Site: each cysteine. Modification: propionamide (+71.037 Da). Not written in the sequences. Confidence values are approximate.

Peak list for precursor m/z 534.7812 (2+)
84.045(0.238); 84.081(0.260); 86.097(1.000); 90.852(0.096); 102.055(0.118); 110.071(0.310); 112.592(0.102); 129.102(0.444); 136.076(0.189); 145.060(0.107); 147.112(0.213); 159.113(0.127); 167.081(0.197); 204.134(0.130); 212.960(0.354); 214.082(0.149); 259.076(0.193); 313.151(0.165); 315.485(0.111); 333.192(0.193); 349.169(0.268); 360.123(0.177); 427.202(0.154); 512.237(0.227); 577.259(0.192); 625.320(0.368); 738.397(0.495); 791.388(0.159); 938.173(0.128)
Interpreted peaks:
147.112  y1
349.169  y3
512.237  y4
625.320  y5
738.397  y6
145.060  b2
129.102  y1-H2O
214.082  b3-H2O
313.151  b4-H2O
84.081  Imm-K-NH3
86.097  Imm-L/I
136.076  Imm-Y
Assignment: GSSVLLYSDK [secure]
Chemical formula: C47H77N11O17
Calculated monoisotopic mass: 1067.5499 Da
Mass error: -1.9 ppm
Backbone bonds with an ion: 6 of 9
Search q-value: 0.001
Organism: Bos taurus
Neutral mass: 1067.548 Da

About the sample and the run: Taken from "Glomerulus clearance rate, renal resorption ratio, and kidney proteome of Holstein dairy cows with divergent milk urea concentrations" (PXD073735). The sample derives from Bos taurus. Conditions of this sample: strain: German Holstein; material: kidney cortex and medulla; medium: total mixed ration, 15% crude protein. Digestion protease: trypsin. Instrument = Q Exactive HF.